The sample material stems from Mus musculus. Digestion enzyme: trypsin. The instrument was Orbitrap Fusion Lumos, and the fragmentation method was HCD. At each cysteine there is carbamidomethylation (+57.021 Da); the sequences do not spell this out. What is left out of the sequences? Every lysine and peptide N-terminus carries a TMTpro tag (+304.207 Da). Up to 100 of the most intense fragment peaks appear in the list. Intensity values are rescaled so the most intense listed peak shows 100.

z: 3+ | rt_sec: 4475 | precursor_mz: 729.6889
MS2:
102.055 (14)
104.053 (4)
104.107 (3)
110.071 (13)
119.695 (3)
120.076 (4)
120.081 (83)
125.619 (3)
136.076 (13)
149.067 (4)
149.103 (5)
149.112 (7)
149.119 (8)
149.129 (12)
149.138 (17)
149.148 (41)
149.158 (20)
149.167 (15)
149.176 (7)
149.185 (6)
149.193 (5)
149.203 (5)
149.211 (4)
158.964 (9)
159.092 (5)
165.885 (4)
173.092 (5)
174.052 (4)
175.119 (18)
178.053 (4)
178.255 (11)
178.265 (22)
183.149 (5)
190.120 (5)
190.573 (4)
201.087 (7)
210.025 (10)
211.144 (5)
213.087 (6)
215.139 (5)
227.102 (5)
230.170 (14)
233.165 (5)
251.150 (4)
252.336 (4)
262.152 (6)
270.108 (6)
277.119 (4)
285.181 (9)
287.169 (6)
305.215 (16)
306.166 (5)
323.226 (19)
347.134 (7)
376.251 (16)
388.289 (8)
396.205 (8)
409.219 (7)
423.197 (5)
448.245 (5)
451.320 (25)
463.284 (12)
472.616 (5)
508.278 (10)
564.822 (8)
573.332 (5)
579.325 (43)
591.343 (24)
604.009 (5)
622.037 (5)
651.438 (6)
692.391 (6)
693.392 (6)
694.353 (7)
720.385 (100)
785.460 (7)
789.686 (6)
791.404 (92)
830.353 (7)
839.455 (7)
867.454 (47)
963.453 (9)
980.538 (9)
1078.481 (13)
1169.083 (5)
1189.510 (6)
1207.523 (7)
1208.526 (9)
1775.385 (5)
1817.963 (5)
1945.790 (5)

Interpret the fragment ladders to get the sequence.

At charge 3+, a precursor m/z of 729.6889 gives a neutral mass of 2186.045 Da.

Series: y; read from: C-terminus; start: water plus a proton (19.018):
y1 175.119: +156.101 = R
y2 262.152: +87.033 = S
y3 409.219: +147.067 = F
y5 579.325: +170.106 = a gap (could be A + V, or G + L/I, in either order)
y6 694.353: +115.028 = D
y7 791.404: +97.051 = P
y9 963.453: +172.049 = a gap (could be D + G, in either order)
y10 1078.481: +115.028 = D
y11 1207.523: +129.042 = E
Delta mass, final y ion to intact peptide (MH+): 979.53 = an unread stretch

The b-ion series, read from the N-terminus, with a start of 1.007 (one proton):
b1 376.251: +375.244 = A with the terminal +304.21
b2 463.284: +87.033 = S
b3 591.343: +128.059 = Q
b4 720.385: +129.042 = E
b5 867.454: +147.069 = F
b6 980.538: +113.084 = L/I

Partial sequence: ASQEFLED<172.049>PD<170.106>FSR. L is written for L/I.

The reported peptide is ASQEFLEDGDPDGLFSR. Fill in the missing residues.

172.049: GD, 172.048 by calculation
170.106: GL, 170.106 by calculation
The peptide's calculated mass is 2186.045 Da.

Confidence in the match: 99%
Peak assignments: immonium E = 102.055 | immonium F = 120.081 | y1+ = 175.119 | internal DP = 213.087 | y2+ = 262.152 | internal GDP = 270.108 | internal EF = 277.119 | intact tag = 305.215 | b1+ = 376.251 | y7++ = 396.205 | y3+ = 409.219 | b2+ = 463.284 | b3-H2O+ = 573.332 | y5+ = 579.325 | b3+ = 591.343 | a4+ = 692.391 | y6+ = 694.353 | b4+ = 720.385 | y7+ = 791.404 | a5+ = 839.455 | b5+ = 867.454 | y9+ = 963.453 | b6+ = 980.538 | y10+ = 1078.481 | y11-H2O+ = 1189.510 | y11+ = 1207.523 | y11+ iso1 = 1208.526